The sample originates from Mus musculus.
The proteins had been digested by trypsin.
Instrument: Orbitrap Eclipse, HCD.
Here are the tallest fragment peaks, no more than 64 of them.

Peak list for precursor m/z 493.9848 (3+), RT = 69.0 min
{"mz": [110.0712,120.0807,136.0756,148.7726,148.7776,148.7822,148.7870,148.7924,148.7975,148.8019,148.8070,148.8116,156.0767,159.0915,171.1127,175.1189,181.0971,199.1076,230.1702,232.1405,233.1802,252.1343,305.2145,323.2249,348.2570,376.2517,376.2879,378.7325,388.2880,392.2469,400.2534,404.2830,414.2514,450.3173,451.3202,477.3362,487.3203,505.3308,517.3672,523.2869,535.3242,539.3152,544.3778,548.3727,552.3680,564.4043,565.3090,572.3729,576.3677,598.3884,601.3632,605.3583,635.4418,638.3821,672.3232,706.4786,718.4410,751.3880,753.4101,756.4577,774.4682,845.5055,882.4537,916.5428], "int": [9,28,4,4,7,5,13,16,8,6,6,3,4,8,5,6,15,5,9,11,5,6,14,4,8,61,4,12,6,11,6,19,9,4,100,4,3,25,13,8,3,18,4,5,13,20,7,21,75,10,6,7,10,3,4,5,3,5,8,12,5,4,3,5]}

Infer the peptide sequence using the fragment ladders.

At charge 3+, a precursor m/z of 493.9848 gives a neutral mass of 1478.933 Da.

y series | from C-terminus | start H2O + H+ (19.018):
y1 451.3202: +432.3024 = K(+304.21)
y2 564.4043: +113.0841 = L/I
y3 635.4418: +71.0375 = A
y4 706.4786: +71.0368 = A
From the last y ion to the intact peptide (MH+): 773.46 = residues not identified by this step

The b series is read from the N-terminus and starts from a proton (1.007):
b1 392.2469: +391.2396 = S with the terminal +304.21
b2 505.3308: +113.0839 = L/I
b3 576.3677: +71.0369 = A
b5 774.4682: +198.1005 = a gap consistent with P + T
b6 845.5055: +71.0373 = A
b7 916.5428: +71.0373 = A
From the last b ion to the whole peptide (MH+ - H2O): 545.39 = a gap consistent with K(+304.21) + L/I

Together the steps give [+304.2071]-SLA{198.1005}AALK[+304.2071], with each open stretch written as its mass. Read L as L or I.

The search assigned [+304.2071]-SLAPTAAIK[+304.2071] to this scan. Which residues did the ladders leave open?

The gap of 198.1005 is PT, calculated 198.100.
The whole peptide comes to 1478.932 Da, against 1478.933 measured.

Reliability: 0.99
Peaks accounted for: 305.2145 (whole tag), 392.2469 (b1), 451.3202 (y1), 477.3362 (a2), 487.3203 (b2-H2O), 505.3308 (b2), 548.3727 (a3), 564.4043 (y2), 576.3677 (b3), 635.4418 (y3), 706.4786 (y4), 756.4577 (b5-H2O), 774.4682 (b5), 845.5055 (b6), 916.5428 (b7)